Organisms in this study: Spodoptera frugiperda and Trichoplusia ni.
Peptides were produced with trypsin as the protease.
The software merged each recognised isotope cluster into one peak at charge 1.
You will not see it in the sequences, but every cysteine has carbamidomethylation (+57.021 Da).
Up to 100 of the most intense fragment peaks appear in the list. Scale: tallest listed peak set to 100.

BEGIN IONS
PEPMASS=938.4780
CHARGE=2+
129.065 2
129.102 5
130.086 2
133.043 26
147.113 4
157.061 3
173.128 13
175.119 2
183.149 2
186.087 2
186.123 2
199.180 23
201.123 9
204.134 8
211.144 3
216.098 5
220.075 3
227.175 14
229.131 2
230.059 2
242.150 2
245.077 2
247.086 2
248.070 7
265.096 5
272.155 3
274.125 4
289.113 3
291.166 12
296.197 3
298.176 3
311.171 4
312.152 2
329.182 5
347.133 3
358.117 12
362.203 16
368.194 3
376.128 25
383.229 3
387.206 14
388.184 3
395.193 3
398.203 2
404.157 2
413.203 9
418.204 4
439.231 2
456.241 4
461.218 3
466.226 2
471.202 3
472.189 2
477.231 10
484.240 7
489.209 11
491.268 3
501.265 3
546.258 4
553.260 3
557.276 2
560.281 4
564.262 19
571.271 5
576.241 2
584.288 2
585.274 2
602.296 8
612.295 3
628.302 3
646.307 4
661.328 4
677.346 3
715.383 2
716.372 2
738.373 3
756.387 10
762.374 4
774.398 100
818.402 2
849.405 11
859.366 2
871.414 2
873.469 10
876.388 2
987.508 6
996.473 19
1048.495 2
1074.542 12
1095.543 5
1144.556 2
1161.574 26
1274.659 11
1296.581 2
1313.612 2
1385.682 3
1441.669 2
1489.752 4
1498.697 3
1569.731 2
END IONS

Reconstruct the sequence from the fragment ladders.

Since the precursor at m/z 938.4780 has charge 2+, its neutral mass is 1874.941 Da.

y series | from C-terminus | start H2O + H+ (19.018):
y1 147.113: +128.095 = K
y2 204.134: +57.021 = G
y3 291.166: +87.032 = S
y4 362.203: +71.037 = A
y5 477.231: +115.028 = D
y6 564.262: +87.031 = S
y7 677.346: +113.084 = L/I
y8 774.398: +97.052 = P
y9 873.469: +99.071 = V
y10 987.508: +114.039 = N
y11 1074.542: +87.034 = S
y12 1161.574: +87.032 = S
y13 1274.659: +113.085 = L/I
y15 1489.752: +215.093 = possibly N + T, or Q + S
Beyond the last y ion, up to the whole peptide (MH+): 386.20 = a stretch of undetermined residues

We read the b series from the N-terminus, starting from a proton (1.007):
b2 227.175: +226.168 = possibly L/I + L/I
b3 387.206: +160.031 = C(+57.02)
b5 602.296: +215.090 = possibly N + T, or Q + S
b6 715.383: +113.087 = L/I

That gives [gap 226.168]C[gap 215.090]LSSNVPLSDASGK; these steps do not settle the rest. Read L as L or I.

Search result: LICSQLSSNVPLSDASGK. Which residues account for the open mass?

- LI: calculated 226.168, observed 226.168
- SQ: calculated 215.091, observed 215.090
Its calculated mass is 1874.941 Da, and the precursor gives 1874.941.

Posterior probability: 0.99
Annotation:
147.113 y1
204.134 y2
291.166 y3
362.203 y4
477.231 y5
564.262 y6
677.346 y7
774.398 y8
873.469 y9
987.508 y10
1074.542 y11
1161.574 y12
1274.659 y13
1489.752 y15
227.175 b2
387.206 b3
602.296 b5
715.383 b6
129.102 y1-H2O
130.086 y1-NH3
186.123 y2-H2O
756.387 y8-H2O
1144.556 y12-NH3
1385.682 y14-NH3
584.288 b5-H2O
585.274 b5-NH3
199.180 a2
173.128 internal LS-CO
183.149 internal PL-CO
201.123 internal LS
211.144 internal PL
216.098 internal SQ
220.075 internal CS-CO
230.059 internal CS-H2O
242.150 internal QL
248.070 internal CS
289.113 internal SSN
298.176 internal PLS
311.171 internal NVP
329.182 internal SQL
358.117 internal CSQ-H2O
376.128 internal CSQ
388.184 internal SSNV
398.203 internal SNVP
413.203 internal PLSD
484.240 internal PLSDA
489.209 internal ICSQ
571.271 internal PLSDAS
133.043 imm. C(cam)